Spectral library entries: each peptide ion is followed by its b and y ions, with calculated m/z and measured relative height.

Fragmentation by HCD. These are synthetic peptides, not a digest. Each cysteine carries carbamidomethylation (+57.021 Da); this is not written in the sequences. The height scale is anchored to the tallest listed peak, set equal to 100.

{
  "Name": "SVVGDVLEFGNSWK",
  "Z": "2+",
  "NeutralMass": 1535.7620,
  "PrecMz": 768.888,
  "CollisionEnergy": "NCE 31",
  "peak_mz": [147.113,187.108,286.176,333.192,343.198,420.224,458.225,534.267,557.293,591.289,738.357,867.400,980.484,1079.552,1194.579,1251.600,1350.669],
  "int": [15,100,14,12,24,17,12,11,5,42,62,63,78,28,19,79,39],
  "ion": ["y1","b2","b3","y2","b4","y3","b5","y4","b6","y5","y6","y7","y8","y9","y10","y11","y12"]
}

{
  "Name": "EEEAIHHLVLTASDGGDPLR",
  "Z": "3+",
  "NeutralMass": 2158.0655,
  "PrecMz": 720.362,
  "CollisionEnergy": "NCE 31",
  "peak_mz": [175.119,259.092,279.156,385.256,388.135,423.691,459.172,480.233,529.767,557.304,586.309,614.326,709.315,729.353,816.385,846.374,887.422,950.997,959.458,988.469,1058.526,1101.553,1200.622],
  "int": [27,12,6,100,7,7,6,37,37,7,15,63,6,40,76,17,57,5,12,50,17,33,7],
  "ion": ["y1","b2","y5++","y3","b3","b7++","b4","b8++","b9++","y5","b10++","y6","b6","y7","y8","b7","y9","y18++","b8","y10","b9","y11","y12"]
}

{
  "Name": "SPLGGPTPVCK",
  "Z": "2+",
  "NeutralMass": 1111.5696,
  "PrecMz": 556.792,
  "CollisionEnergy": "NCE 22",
  "peak_mz": [147.113,185.092,298.176,307.143,351.186,355.198,379.697,406.212,408.208,412.219,464.750,503.265,509.272,513.276,604.312,610.320,701.365,758.387,806.441,815.408,928.492,966.471],
  "int": [15,32,38,22,1,26,3,1,1,27,35,29,1,52,2,17,39,40,17,100,34,12],
  "ion": ["y1","b2","b3","y2","y6++","b4","y7++","y3","y8++","b5","y9++","y4","b6","y10++","y5","b7","y6","y7","b9","y8","y9","b10"]
}

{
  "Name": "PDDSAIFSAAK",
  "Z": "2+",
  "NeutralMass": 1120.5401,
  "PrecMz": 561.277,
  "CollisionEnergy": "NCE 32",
  "peak_mz": [147.113,213.087,218.150,289.187,328.114,376.219,415.146,486.183,523.287,599.267,636.372,707.409,746.336,794.441,909.468,975.442,1024.495],
  "int": [36,57,24,13,60,31,16,27,53,14,38,25,5,33,66,4,100],
  "ion": ["y1","b2","y2","y3","b3","y4","b4","b5","y5","b6","y6","y7","b7","y8","y9","b10","y10"]
}